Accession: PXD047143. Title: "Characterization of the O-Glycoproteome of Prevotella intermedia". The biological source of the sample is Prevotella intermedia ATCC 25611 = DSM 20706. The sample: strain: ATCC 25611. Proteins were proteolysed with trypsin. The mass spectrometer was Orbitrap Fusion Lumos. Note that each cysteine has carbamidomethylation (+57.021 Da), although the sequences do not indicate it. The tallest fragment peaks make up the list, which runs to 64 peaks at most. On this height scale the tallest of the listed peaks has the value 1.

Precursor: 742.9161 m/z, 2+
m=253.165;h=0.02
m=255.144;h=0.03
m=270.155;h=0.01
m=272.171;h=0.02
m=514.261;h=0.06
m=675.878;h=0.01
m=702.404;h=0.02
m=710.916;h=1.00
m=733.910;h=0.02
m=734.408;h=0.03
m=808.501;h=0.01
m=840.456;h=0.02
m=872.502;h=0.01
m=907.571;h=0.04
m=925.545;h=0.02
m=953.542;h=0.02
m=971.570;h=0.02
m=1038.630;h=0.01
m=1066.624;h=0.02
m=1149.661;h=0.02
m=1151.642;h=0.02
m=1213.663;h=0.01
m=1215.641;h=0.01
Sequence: IREDVLNILM[Oxidation]PR, confident, 99%
Elemental formula: C64H113N19O19S | Calculated monoisotopic mass: 1483.8181 Da | Precursor mass error: -0.3 ppm | Explained intensity: 97% | Cleavages seen: 7 of 11 | Source protein: S-adenosylmethionine synthase (metK, A0A1P8JIW5) | Location: 216-227 | Measured neutral mass: 1483.818 Da
Fragment ions: 253.165 [b2-NH3], 255.144 [y2-NH3], 272.171 [y2], 514.261 [b4], 710.916 [precursor-CH4SO++], 733.910 [precursor-H2O++], 734.408 [precursor-NH3++], 808.501 [y7-CH4SO], 840.456 [b7], 872.502 [y7], 907.571 [y8-CH4SO], 925.545 [a8], 953.542 [b8], 971.570 [y8], 1038.630 [a9], 1066.624 [b9], 1149.661 [b10-CH4SO], 1151.642 [y10-CH4SO], 1213.663 [b10], 1215.641 [y10]